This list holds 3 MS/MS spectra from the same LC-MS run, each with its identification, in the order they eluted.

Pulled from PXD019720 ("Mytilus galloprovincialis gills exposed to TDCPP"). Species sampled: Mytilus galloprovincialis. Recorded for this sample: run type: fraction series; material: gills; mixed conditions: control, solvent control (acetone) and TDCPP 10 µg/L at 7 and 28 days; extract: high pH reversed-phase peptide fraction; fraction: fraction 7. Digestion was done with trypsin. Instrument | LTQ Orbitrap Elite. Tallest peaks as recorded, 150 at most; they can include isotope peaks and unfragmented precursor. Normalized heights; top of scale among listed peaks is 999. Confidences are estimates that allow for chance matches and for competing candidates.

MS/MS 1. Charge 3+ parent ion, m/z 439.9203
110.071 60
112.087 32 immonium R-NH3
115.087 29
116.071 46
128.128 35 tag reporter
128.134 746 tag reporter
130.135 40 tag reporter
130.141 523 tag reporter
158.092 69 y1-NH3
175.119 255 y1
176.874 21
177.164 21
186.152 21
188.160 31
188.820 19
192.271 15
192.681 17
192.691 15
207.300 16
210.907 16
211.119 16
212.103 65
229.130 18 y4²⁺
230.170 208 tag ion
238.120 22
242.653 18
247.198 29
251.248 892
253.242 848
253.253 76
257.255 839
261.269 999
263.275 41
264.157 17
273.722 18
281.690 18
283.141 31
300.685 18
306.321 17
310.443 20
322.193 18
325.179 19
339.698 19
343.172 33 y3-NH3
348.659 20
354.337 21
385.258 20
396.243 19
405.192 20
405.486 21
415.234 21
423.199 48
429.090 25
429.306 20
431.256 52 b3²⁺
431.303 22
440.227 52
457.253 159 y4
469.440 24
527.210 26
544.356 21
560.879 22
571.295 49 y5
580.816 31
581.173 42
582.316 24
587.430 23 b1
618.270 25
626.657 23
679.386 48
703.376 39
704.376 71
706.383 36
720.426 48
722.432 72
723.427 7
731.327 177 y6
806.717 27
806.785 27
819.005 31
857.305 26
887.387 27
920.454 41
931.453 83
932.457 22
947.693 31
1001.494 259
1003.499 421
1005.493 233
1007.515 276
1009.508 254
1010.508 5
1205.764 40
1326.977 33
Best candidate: [+229.1629]-K[+229.1629]C[+57.0215]NPNAR, 90%
Formula: C49[13C]8H98N16[15N]2O15S; Matched intensity: 25%; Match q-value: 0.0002; Species: Mytilus galloprovincialis; Measured neutral mass: 1316.739 Da; Order not shown by the fragments: P4-A6

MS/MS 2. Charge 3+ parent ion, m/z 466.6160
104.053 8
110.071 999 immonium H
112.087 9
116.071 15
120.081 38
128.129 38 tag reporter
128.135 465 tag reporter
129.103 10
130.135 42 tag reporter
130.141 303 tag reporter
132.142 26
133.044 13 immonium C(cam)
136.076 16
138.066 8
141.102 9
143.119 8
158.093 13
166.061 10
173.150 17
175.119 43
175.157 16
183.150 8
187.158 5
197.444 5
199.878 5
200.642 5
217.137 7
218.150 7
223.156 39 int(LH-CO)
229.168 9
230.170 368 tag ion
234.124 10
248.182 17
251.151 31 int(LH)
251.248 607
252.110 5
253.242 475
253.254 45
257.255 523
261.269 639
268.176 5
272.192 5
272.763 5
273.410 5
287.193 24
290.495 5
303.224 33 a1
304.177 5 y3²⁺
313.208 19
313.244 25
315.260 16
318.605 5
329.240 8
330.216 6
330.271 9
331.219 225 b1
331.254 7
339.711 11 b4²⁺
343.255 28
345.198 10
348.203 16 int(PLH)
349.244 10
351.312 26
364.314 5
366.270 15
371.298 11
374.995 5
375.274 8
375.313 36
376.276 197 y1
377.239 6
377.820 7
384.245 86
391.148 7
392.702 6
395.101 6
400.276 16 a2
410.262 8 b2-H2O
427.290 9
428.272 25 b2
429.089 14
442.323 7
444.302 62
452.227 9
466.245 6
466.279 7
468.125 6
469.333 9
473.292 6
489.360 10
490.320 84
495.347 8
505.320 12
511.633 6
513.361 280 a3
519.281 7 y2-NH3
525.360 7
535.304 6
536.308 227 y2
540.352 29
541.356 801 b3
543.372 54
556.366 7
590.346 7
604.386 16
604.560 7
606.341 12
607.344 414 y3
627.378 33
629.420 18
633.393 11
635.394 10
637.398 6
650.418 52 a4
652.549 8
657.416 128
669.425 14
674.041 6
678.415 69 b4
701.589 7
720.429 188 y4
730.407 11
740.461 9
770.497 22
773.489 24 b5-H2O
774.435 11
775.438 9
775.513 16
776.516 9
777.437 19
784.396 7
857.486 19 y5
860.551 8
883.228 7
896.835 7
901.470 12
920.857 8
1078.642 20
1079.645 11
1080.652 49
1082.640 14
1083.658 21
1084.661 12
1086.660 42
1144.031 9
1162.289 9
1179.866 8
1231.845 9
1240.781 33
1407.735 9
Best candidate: [+229.1629]-TPLHIAC[+57.0215]K[+229.1629], 98%
Formula: C57[13C]8H110N14[15N]2O15S; Matched intensity: 55%; Measured neutral mass: 1396.826 Da; Order not shown by the fragments: none

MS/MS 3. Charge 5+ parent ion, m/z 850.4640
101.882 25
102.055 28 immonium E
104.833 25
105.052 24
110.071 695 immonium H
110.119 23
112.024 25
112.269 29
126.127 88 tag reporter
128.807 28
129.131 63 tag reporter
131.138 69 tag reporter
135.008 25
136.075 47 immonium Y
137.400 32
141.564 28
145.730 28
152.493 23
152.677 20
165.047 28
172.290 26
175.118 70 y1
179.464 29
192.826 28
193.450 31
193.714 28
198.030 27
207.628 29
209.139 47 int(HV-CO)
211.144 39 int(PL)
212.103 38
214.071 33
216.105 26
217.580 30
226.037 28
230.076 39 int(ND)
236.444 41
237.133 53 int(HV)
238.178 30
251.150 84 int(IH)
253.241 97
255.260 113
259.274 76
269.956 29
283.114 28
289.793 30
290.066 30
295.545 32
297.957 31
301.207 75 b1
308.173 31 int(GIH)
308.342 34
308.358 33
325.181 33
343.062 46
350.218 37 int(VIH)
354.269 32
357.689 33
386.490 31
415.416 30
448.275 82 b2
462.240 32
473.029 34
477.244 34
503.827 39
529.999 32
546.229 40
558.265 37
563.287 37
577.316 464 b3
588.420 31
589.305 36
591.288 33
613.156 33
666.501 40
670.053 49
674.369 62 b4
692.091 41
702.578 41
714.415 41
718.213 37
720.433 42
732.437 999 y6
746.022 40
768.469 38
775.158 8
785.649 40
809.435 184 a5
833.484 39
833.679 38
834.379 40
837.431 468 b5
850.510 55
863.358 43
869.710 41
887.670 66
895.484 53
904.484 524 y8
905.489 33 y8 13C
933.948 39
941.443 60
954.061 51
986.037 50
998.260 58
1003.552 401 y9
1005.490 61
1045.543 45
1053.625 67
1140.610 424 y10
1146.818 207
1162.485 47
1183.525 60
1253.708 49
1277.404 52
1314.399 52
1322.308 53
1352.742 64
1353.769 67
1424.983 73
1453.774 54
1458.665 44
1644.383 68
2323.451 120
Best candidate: [+229.1629]-AFEPYPPSK[+229.1629]PLFGIHLANDVEDVIHVGDPIYAIR, 90%
Formula: C194[13C]8H305N45[15N]2O53; Matched intensity: 55%; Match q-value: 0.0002; Species: Mytilus galloprovincialis; Measured neutral mass: 4247.284 Da; Order not shown by the fragments: P6-I24, G27-D28, P29-I33